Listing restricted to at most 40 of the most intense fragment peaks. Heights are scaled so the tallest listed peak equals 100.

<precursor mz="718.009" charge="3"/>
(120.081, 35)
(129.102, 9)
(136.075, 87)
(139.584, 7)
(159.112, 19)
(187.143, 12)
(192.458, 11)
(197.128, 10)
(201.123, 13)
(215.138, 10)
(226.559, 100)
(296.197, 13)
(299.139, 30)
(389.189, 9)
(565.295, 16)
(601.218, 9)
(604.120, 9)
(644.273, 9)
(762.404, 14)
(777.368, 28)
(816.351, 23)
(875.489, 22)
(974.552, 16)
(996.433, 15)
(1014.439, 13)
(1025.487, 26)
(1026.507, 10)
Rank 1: RDDLNSDPTIFTPDGWFR, good
PTMs: none; Elemental formula: C96H138N26O31; Theoretical neutral mass: 2151.0021 Da; Share of listed intensity explained: 32%; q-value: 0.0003; Protein: AMP-dependent synthetase/ligase domain-containing protein (FOMPIDRAFT_1025485, S8DUH5); Residues: 458-475
Ions assigned: 565.295 is y4, 777.368 is y6, 389.189 is y6^2, 1025.487 is y8, 816.351 is b7, 299.139 is b5-NH3^2, 996.433 is b9-H2O, 120.081 is immonium F

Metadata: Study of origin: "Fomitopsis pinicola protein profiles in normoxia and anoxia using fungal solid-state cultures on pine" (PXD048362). In terms of species, the sample is from Fomitopsis pinicola. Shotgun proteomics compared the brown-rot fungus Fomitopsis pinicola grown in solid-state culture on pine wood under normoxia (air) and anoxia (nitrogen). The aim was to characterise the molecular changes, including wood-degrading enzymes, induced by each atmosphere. Proteins run briefly into SDS-PAGE, excised as a single band, trypsin digested; peptides analysed by LC-MS/MS on an Orbitrap (Q-Exactive HF / Exploris 480). The proteins were cleaved with trypsin. What were the spectra measured on? Orbitrap Exploris 480.